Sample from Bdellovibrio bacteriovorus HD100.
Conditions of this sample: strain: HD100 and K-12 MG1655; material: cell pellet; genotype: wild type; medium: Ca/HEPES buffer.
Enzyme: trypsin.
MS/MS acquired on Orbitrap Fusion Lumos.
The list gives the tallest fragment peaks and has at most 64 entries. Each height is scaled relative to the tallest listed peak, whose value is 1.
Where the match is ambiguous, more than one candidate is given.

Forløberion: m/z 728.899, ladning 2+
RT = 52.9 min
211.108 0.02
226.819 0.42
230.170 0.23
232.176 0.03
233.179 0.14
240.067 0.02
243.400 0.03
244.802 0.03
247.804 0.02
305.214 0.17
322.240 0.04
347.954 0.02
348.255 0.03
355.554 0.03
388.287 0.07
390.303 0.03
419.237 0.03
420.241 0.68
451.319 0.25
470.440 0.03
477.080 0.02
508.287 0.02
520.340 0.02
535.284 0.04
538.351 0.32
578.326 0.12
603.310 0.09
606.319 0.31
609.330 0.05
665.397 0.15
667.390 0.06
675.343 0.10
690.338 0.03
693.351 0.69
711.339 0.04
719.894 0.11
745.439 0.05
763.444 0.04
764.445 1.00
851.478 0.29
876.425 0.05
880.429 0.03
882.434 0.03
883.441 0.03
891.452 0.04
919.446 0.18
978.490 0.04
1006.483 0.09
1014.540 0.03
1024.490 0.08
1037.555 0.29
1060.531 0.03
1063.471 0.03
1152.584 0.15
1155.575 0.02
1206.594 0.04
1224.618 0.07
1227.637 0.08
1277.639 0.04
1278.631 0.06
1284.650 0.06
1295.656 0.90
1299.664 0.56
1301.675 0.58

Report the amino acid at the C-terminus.
K, lysine.

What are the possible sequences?
(+304.21)-DWSPESK(+304.21) (99%)

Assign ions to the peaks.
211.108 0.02 n/a
226.819 0.42 n/a
230.170 0.23 n/a
232.176 0.03 n/a
233.179 0.14 n/a
240.067 0.02 n/a
243.400 0.03 n/a
244.802 0.03 n/a
247.804 0.02 n/a
305.214 0.17 cleaved tag
322.240 0.04 n/a
347.954 0.02 n/a
348.255 0.03 n/a
355.554 0.03 n/a
388.287 0.07 n/a
390.303 0.03 n/a
419.237 0.03 n/a
420.241 0.68 b1
451.319 0.25 y1
470.440 0.03 n/a
477.080 0.02 n/a
508.287 0.02 n/a
520.340 0.02 y2-H2O
535.284 0.04 n/a
538.351 0.32 y2
578.326 0.12 a2
603.310 0.09 n/a
606.319 0.31 b2
609.330 0.05 n/a
665.397 0.15 n/a
667.390 0.06 y3
675.343 0.10 b3-H2O
690.338 0.03 n/a
693.351 0.69 b3
711.339 0.04 n/a
719.894 0.11 precursor-H2O²⁺
745.439 0.05 n/a
763.444 0.04 n/a
764.445 1.00 y4
851.478 0.29 y5
876.425 0.05 n/a
880.429 0.03 n/a
882.434 0.03 n/a
883.441 0.03 n/a
891.452 0.04 a5
919.446 0.18 b5
978.490 0.04 n/a
1006.483 0.09 b6
1014.540 0.03 n/a
1024.490 0.08 n/a
1037.555 0.29 y6
1060.531 0.03 n/a
1063.471 0.03 n/a
1152.584 0.15 n/a
1155.575 0.02 n/a
1206.594 0.04 n/a
1224.618 0.07 n/a
1227.637 0.08 n/a
1277.639 0.04 n/a
1278.631 0.06 n/a
1284.650 0.06 n/a
1295.656 0.90 n/a
1299.664 0.56 n/a
1301.675 0.58 n/a

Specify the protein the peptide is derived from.
Murein peptide amidase A (B9G79_02330, A0A1Z3N4T6), residues 107 to 113.

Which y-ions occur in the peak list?
y1, y2, y3, y4, y5 and y6.

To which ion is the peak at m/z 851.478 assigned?
The peak at m/z 851.478 is assigned to y5, which represents the last 5 residues (SPESK), charge 1+.

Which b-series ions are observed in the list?
b1, b2, b3, b5 and b6.